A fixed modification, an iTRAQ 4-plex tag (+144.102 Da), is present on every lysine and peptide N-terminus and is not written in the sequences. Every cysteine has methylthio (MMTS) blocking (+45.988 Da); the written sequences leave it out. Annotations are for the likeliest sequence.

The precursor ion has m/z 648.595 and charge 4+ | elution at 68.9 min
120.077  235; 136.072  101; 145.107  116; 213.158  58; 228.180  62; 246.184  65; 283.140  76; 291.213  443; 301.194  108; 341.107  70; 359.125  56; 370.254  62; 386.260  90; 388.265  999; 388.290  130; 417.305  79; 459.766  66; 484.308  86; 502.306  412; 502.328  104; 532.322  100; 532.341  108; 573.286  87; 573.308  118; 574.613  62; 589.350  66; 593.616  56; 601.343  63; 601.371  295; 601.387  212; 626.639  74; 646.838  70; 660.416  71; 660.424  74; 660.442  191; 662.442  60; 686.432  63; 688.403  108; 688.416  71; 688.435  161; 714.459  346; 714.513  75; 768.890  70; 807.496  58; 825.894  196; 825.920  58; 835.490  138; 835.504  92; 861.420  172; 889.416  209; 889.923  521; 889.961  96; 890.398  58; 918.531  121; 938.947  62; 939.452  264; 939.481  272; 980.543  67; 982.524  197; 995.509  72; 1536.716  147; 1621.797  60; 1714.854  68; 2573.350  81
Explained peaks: 291.213 [y1], 388.265 [y2], 502.306 [y3], 601.387 [y4], 301.194 [y4^2], 714.459 [y5], 417.305 [b1], 532.341 [b2], 589.350 [b3], 688.416 [b4], 835.490 [b5], 982.524 [b6], 573.308 [b7^2], 646.838 [b8^2], 1536.716 [b10], 825.894 [b11^2], 861.420 [b12^2], 889.923 [b13^2], 939.452 [b14^2], 370.254 [y2-H2O], 918.531 [b6-CH4SO], 660.424 [a4], 807.496 [a5], 213.158 [internal VI]
What it could be:
#1 KDGVFM[Oxidation]YFEDNAGVIVNPK	99%
Formula: C110[13C]9H183N26[15N]3O33S; Calculated monoisotopic mass: 2590.3467 Da; Share of listed intensity explained: 56%; Bonds covered: 17 of 18; Order not shown by the fragments: E9-D10

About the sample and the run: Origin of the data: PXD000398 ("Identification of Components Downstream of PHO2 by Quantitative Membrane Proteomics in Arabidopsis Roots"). Sample species: Arabidopsis thaliana. Sample conditions: material: root; fraction: SCX fraction 48. Proteins were proteolysed with trypsin. Analysis was carried out on TripleTOF 5600.